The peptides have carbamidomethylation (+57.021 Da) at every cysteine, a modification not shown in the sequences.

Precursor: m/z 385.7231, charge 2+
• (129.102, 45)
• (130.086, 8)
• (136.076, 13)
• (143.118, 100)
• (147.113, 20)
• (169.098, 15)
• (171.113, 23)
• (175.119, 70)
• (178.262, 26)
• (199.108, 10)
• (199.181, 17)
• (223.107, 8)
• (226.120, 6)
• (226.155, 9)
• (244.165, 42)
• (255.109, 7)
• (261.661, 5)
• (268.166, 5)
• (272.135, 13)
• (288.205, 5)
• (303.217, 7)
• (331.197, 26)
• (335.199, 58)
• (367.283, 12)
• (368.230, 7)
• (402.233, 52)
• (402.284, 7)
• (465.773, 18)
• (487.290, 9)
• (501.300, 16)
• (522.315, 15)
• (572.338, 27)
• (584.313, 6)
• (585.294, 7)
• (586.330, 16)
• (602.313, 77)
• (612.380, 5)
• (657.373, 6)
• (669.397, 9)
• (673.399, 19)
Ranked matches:
* TPAVPSAK: 0.99
Modifications: none
Error: -2.3 ppm
Matched intensity: 32%
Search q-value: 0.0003
Source protein: Alpha-methylacyl-CoA racemase (Amacr, O09174)
Position in protein: 333-340
Organism: Mus musculus
Precursor neutral mass: 769.432 Da
Ion assignments:
* 129.10 = y1-18
* 130.09 = y1-17
* 147.11 = y1
* 171.11 = a2
* 199.11 = b2
* 268.17 = int(PAV)
* 335.20 = y7^2
* 402.23 = y4
* 501.30 = y5
* 572.34 = y6
* 669.40 = y7

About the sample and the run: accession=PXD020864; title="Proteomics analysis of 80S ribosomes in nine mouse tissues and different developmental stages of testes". The sample was sourced from Mus musculus. The sample: material: liver; time: adult; extract: 80S ribosome (monosome) proteins. Peptides were generated by digestion with trypsin. Note that the data were acquired on Orbitrap Fusion Lumos with HCD fragmentation.